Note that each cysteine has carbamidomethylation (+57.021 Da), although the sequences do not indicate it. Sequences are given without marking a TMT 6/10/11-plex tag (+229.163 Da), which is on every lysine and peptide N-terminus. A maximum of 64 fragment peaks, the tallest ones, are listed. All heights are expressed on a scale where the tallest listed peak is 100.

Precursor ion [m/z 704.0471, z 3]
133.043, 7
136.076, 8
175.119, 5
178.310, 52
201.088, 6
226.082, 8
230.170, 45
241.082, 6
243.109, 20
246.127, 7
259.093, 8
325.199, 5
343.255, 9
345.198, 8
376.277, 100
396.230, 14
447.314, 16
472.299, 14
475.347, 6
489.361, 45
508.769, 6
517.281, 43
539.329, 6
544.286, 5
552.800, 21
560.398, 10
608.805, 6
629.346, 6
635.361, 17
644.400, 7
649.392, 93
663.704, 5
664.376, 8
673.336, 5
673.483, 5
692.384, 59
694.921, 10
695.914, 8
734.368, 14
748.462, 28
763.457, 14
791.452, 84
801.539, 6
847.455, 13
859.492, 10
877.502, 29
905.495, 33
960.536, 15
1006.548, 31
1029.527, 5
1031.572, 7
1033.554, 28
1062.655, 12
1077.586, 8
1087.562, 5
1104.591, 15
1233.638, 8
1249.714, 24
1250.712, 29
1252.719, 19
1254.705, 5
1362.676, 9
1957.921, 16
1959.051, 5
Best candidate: IEYGVNQAEEVCIK - high
Mods: only the fixed ones
Calculated monoisotopic mass: 2109.1182 Da
Mass error: +0.6 ppm
Source protein: NAD(P)H-quinone oxidoreductase subunit J, chloroplastic (ndhJ, P56754)
Taxon: Arabidopsis thaliana
Neutral mass: 2109.119 Da
Residues whose order the peaks leave open: none
Matched peaks: 376.277 y_1 | 649.392 y_3 | 791.452 b_5 | 692.384 b_4 | 489.361 y_2 | 230.170 whole tag | 905.495 b_6 | 1006.548 y_6 | 877.502 y_5 | 748.462 y_4 | 1033.554 b_7 | 243.109 NQ internal | 635.361 b_3 | 1104.591 b_8 | 472.299 b_2 | 763.457 a_5 | 859.492 y_5-H2O | 343.255 b_1 | 1362.676 b_10 | 136.076 immonium Y | 259.093 EE internal | 1077.586 y_7 | 1233.638 b_9 | 133.043 immonium C(cam) | 201.088 AE internal | 241.082 EE-H2O internal | 325.199 y_3 2+ | 1087.562 b_8-NH3

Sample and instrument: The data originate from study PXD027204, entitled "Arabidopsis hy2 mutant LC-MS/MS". The sample was taken from Arabidopsis thaliana. Experimental condition: strain: Col-4; material: seedlings; genotype: wild type; medium: half-strength Murashige and Skoog, 1% sucrose, agar; fraction: 5. The enzyme used for digestion was trypsin. Instrument and fragmentation method: Orbitrap Fusion Lumos, HCD.